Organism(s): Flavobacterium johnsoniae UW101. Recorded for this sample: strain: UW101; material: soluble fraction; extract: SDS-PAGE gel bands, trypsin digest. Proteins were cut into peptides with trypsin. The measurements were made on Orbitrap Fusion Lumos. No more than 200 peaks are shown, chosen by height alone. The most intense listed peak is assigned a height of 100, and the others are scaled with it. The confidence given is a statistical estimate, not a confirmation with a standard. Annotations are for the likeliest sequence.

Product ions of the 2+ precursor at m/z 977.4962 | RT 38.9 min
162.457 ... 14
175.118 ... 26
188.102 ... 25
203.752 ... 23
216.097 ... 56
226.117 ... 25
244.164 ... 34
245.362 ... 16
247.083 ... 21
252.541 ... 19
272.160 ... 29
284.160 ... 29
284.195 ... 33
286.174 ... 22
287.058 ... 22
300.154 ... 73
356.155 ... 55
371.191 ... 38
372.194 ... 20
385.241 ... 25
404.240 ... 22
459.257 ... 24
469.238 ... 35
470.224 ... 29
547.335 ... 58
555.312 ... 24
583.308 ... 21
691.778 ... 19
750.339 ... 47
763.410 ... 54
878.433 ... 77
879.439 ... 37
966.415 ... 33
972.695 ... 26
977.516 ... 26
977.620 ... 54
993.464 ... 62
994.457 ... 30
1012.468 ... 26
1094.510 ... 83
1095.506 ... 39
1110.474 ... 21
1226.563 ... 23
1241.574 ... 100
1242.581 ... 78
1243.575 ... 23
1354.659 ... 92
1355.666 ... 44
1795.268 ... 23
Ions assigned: 547.335 [y4]; 763.410 [y6 +TD]; 878.433 [y7 +D]; 993.464 [y8 +N[Deamidated]]; 1094.510 [y9 +T]; 1241.574 [y10 +F]; 1354.659 [y11 +L]; 216.097 [b2 +NT]; 356.155 [b4-H2O]; 469.238 [b5-H2O]; 470.224 [b5-NH3]; 583.308 [b6-NH3]; 188.102 [a2]; 272.160 [internal TGL]; 284.195 [internal GLL]; 385.241 [internal TGLL]; 879.439 [y7 isotope]; 1095.506 [y9 isotope]; 1242.581 [y10 isotope]; 1243.575 [y10 2nd isotope]; 1355.666 [y11 isotope]
Plausible peptides: {"NTTGLLLFTN[Deamidated]DTDMIRK": 0.99}
Formula: C84H140N22O29S; Precursor mass error: -5.1 ppm; Matched intensity: 57%; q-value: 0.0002; Taxon: Flavobacterium johnsoniae; Residues the ladder does not order: N1-T2, T3-L6, T12-D13, M14-K17